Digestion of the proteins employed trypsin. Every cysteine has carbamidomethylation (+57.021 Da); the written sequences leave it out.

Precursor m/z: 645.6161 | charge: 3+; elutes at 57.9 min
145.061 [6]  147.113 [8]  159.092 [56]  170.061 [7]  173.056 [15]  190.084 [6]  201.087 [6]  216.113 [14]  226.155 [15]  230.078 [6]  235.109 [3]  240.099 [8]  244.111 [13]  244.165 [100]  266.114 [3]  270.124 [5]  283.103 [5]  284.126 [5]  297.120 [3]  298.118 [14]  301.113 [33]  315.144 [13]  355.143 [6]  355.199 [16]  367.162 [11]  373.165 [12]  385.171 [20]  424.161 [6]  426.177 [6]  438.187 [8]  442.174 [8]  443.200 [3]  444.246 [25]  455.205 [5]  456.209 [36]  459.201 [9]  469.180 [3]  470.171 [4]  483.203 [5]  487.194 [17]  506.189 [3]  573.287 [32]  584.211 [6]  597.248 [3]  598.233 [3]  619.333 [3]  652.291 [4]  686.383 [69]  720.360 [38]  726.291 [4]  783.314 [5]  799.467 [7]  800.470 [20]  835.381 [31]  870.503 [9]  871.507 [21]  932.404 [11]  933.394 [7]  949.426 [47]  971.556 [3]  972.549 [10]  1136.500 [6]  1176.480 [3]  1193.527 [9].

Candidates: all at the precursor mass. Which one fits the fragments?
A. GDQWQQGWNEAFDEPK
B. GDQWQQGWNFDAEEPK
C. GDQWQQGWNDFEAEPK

C, peptide GDQWQQGWNDFEAEPK.

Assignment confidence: high, 99%
What each peak is: 147.11 [y1], 244.17 [y2], 444.25 [y4], 573.29 [y5], 720.36 [y6], 835.38 [y7], 949.43 [y8], 173.06 [b2], 301.11 [b3], 487.19 [b4], 226.16 [y2-18], 355.20 [y3-18], 932.40 [y8-17], 283.10 [b3-18], 469.18 [b4-18], 470.17 [b4-17], 597.25 [b5-18], 726.29 [b6-17], 783.31 [b7-17], 145.06 [a2], 459.20 [a4], 201.09 [EA internal], 230.08 [ND internal], 315.14 [QW internal], 443.20 [QWQ internal], 506.19 [NDFE internal], 159.09 [Imm-W]